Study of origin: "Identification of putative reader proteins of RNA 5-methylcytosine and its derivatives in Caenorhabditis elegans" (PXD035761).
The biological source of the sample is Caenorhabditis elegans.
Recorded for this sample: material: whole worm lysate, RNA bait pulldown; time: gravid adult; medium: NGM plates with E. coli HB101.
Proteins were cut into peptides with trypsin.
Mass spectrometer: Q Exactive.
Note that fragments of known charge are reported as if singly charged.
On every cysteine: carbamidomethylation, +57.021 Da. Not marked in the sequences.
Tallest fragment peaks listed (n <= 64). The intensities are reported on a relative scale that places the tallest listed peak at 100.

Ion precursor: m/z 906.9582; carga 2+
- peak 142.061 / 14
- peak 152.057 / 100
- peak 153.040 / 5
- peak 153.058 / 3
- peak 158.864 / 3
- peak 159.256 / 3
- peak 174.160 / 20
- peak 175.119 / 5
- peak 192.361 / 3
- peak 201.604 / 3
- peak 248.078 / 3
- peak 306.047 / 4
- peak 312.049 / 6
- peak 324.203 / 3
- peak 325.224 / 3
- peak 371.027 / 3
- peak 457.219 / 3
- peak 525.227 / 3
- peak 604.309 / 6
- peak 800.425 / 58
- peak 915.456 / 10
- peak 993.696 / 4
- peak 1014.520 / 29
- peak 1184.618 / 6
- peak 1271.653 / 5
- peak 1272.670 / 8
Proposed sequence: GLGANESGIVDPVSGGEVR - very likely, 90%
Calculated monoisotopic mass: 1811.9014 Da
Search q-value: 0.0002
Source protein: CID domain-containing protein (tag-65, G5ED97)
Residues: 621-639
Matched peaks:
- peak 142.061 / 14 [none]
- peak 152.057 / 100 [none]
- peak 153.040 / 5 [none]
- peak 153.058 / 3 [none]
- peak 158.864 / 3 [none]
- peak 159.256 / 3 [none]
- peak 174.160 / 20 [none]
- peak 175.119 / 5 [y(1)]
- peak 192.361 / 3 [none]
- peak 201.604 / 3 [none]
- peak 248.078 / 3 [none]
- peak 306.047 / 4 [none]
- peak 312.049 / 6 [none]
- peak 324.203 / 3 [none]
- peak 325.224 / 3 [none]
- peak 371.027 / 3 [none]
- peak 457.219 / 3 [none]
- peak 525.227 / 3 [b(6)-NH3]
- peak 604.309 / 6 [y(6)]
- peak 800.425 / 58 [y(8)]
- peak 915.456 / 10 [y(9)]
- peak 993.696 / 4 [none]
- peak 1014.520 / 29 [y(10)]
- peak 1184.618 / 6 [y(12)]
- peak 1271.653 / 5 [y(13)]
- peak 1272.670 / 8 [none]